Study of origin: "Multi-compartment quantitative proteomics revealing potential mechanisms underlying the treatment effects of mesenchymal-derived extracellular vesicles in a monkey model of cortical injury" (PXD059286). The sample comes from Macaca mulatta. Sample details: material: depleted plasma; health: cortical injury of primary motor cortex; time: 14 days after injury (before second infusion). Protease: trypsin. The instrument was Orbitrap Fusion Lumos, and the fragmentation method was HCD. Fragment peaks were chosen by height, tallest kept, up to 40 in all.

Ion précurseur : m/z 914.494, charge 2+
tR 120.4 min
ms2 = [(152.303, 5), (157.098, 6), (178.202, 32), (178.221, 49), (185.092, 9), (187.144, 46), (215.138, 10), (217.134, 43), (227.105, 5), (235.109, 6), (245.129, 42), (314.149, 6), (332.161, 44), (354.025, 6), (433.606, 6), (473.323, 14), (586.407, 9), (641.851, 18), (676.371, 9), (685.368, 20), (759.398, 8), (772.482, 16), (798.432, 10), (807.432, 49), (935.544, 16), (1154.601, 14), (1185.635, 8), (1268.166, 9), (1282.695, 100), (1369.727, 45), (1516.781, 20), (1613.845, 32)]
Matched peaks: SP-CO internal at 157.098; SP internal at 185.092; a2 at 187.144; b2 at 215.138; PF-CO internal at 217.134; FS internal at 235.109; PF internal at 245.129; PFS-H2O internal at 314.149; PFS internal at 332.161; y4 at 473.323; y5 at 586.407; y10^2+ at 641.851; y11-H2O^2+ at 676.371; y11^2+ at 685.368; y6 at 772.482; y13-H2O^2+ at 798.432; y13^2+ at 807.432; y7 at 935.544; y9 at 1185.635; y10 at 1282.695; y11 at 1369.727; y12 at 1516.781; y13 at 1613.845
Likeliest peptide: TLPFSPSYYWIGIRK
Match confidence: very high, 99%
Modified residues: none
Chemical formula: C90H130N20O21
Matched intensity: 81%
Bond coverage: 9 of 14
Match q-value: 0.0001